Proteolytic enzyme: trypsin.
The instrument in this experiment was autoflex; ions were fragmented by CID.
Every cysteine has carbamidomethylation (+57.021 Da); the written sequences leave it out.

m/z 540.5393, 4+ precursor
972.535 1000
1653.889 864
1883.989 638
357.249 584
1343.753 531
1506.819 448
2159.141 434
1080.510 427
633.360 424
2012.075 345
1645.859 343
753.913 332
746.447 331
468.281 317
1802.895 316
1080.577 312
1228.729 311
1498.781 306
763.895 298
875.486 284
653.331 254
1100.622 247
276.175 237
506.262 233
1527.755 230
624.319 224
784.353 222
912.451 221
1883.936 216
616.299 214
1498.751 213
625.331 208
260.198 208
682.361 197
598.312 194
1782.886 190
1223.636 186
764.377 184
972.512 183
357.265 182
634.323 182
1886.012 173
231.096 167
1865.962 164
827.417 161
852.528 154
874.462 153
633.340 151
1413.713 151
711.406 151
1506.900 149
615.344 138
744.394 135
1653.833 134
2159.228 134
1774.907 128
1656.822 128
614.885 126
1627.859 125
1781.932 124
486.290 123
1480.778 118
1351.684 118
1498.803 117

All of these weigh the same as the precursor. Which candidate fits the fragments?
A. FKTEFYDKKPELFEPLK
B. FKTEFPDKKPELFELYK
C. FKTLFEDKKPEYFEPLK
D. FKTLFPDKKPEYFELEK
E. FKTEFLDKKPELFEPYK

Pick A, FKTEFYDKKPELFEPLK. The counts of b and y ions that match are 21 for A, 8 for B, 10 for C, 3 for D and 9 for E.

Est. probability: 99%
Identified fragments:
260.198 → y2
357.249 → y3
486.290 → y4
633.360 → y5
746.447 → y6
875.486 → y7
972.535 → y8
1100.622 → y9
1228.729 → y10
1343.753 → y11
1506.819 → y12
753.913 → y12(2+)
1653.889 → y13
1883.989 → y15
2012.075 → y16
276.175 → b2
506.262 → b4
653.331 → b5
1413.713 → b11
763.895 → b12(2+)
1802.895 → b14
468.281 → y4-H2O
615.344 → y5-H2O
1865.962 → y15-H2O
634.323 → b10-NH3(2+)
1656.822 → b13-NH3
625.331 → a5
1774.907 → a14
2159.141 → precursor
231.096 → int TE
616.299 → int PELFE